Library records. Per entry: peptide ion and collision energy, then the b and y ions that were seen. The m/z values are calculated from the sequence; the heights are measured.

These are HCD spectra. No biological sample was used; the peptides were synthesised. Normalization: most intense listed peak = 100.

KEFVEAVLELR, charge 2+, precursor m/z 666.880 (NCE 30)
175.119 18 y1+
258.145 24 b2+
288.203 50 y2+
405.213 23 b3+
417.246 11 y3+
504.282 19 b4+
530.330 24 y4+
629.398 26 y5+
633.324 10 b5+
700.435 56 y6+
704.361 8 b6+
803.430 9 b7+
829.478 92 y7+
916.514 3 b8+
928.546 53 y8+
1045.556 9 b9+
1075.615 100 y9+
1158.641 2 b10+
1204.657 56 y10+

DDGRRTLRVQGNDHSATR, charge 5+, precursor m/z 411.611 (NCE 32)
175.119 12 y1+
217.622 3 y4++
231.061 2 b2+
276.167 14 y2+
286.151 7 y5++
300.646 2 b5++
347.204 34 y3+
407.712 1 b7++
414.210 1 y11+++
418.894 21 b11+++
429.197 3 y8++
434.236 73 y4+
451.904 2 y12+++
456.908 24 b12+++
485.587 2 y13+++
495.250 100 b13+++
540.937 2 b14+++
571.295 1 y5+

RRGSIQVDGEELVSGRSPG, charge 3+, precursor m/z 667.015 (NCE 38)
173.092 34 y2+
229.135 3 b4++
260.124 8 y3+
285.677 4 b5++
349.706 35 b6++
416.225 20 y4+
456.754 100 b8++
457.263 52 b4+
473.247 10 y5+
485.265 10 b9++
549.786 17 b10++
560.279 44 y6+
570.347 6 b5+
614.307 39 b11++
659.347 38 y7+
670.849 9 b12++
698.406 5 b6+
720.384 4 b13++
772.431 24 y8+
901.474 16 y9+
912.501 4 b8+
1030.516 4 y10+
1087.538 30 y11+
1202.565 9 y12+
1301.633 3 y13+

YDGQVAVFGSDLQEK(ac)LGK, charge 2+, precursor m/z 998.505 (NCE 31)
147.113 1 y1+
204.134 14 y2+
279.098 28 b2+
317.218 13 y3+
336.119 8 b3+
464.178 33 b4+
487.324 28 y4+
563.246 13 b5+
616.366 19 y5+
632.333 1 y11++
634.283 16 b6+
733.352 7 b7+
744.425 11 y6+
857.509 19 y7+
880.420 1 b8+
972.536 8 y8+
1059.568 14 y9+
1116.589 66 y10+
1263.658 100 y11+
1362.726 42 y12+
1433.763 45 y13+
1532.832 10 y14+

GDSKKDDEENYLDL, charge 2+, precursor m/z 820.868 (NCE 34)
132.102 24 y1+
173.056 29 b2+
247.129 77 y2+
260.088 9 b3+
360.213 11 y3+
373.669 5 b7++
388.183 4 b4+
438.191 6 b8++
502.712 31 b9++
516.278 16 b5+
559.733 84 b10++
627.280 100 y10++
631.305 19 b6+
641.265 52 b11++
697.807 7 b12++
746.332 33 b7+
755.321 15 b13++
875.374 23 b8+
1004.417 34 b9+
1118.460 47 b10+
1281.523 27 b11+
1394.607 5 b12+
1509.634 2 b13+

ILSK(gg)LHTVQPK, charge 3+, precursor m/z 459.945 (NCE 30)
147.113 7 y1+
227.175 10 b2+
244.166 48 y2+
355.203 8 y6++
372.224 5 y3+
411.745 2 y7++
454.272 1 b7++
471.293 3 y4+
532.814 12 y8++
556.345 3 b4+
572.340 14 y5+
576.330 100 y9++
632.872 57 y10++
709.399 22 y6+
822.483 18 y7+
1064.621 1 y8+

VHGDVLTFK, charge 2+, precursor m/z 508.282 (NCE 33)
147.113 29 y1+
237.135 44 b2+
294.181 23 y2+
395.229 20 y3+
409.183 13 b4+
458.748 100 y8++
607.381 8 y5+
621.336 6 b6+
722.383 9 b7+
779.430 47 y7+
869.452 2 b8+
916.489 4 y8+

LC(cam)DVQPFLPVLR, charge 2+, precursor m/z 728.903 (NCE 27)
175.119 2 y1+
274.122 16 b2+
389.149 26 b3+
484.324 17 y4+
488.217 15 b4+
597.408 4 y5+
616.276 13 b5+
672.361 2 y11++
744.477 3 y6+
841.529 100 y7+
860.397 1 b7+
969.588 31 y8+
973.481 3 b8+
1068.656 7 y9+
1183.683 18 y10+

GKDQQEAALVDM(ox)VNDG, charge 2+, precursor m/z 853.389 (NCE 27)
186.124 11 b2+
191.066 10 y2+
301.151 6 b3+
305.109 47 y3+
404.178 22 y4+
414.696 3 b8++
429.209 9 b4+
471.238 8 b9++
520.772 8 b10++
551.213 13 y5+
557.268 14 b5+
578.286 21 b11++
651.803 22 b12++
666.240 32 y6+
686.310 24 b6+
701.338 8 b13++
757.348 37 b7+
758.359 12 b14++
765.308 19 y7+
815.872 12 b15++
828.385 64 b8+
878.392 18 y8+
941.469 82 b9+
949.430 10 y9+
1020.467 4 y10+
1040.537 100 b10+
1149.509 2 y11+
1155.564 24 b11+
1302.599 20 b12+
1401.668 22 b13+

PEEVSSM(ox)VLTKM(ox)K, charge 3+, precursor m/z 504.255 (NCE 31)
147.113 39 y1+
227.103 79 b2+
262.149 7 y4++
294.148 43 y2+
318.691 25 y5++
356.145 54 b3+
368.225 14 y6++
422.243 29 y3+
441.743 7 y7++
455.214 36 b4+
485.259 14 y8++
523.291 100 y4+
528.775 54 y9++
542.246 21 b5+
578.309 43 y10++
629.278 21 b6+
636.375 82 y5+
642.831 79 y11++
707.352 64 y12++
735.443 32 y6+
776.313 39 b7+
875.382 18 b8+
969.511 4 y8+
1056.543 14 y9+
1155.611 4 y10+

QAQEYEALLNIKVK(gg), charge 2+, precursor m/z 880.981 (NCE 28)
200.103 21 b2+
261.156 72 y1+
328.162 31 b3+
360.224 61 y2+
457.204 19 b4+
488.319 95 y3+
601.403 43 y4+
620.267 15 b5+
715.446 100 y5+
749.310 14 b6+
750.906 3 b13++
781.433 15 y12++
816.951 4 y13++
820.347 19 b7+
828.530 100 y6+
933.431 24 b8+
941.614 70 y7+
1012.651 86 y8+
1046.515 14 b9+
1141.694 69 y9+
1160.558 8 b10+
1273.642 9 b11+
1304.757 63 y10+
1433.800 36 y11+
1500.806 14 b13+
1561.858 13 y12+
1632.896 5 y13+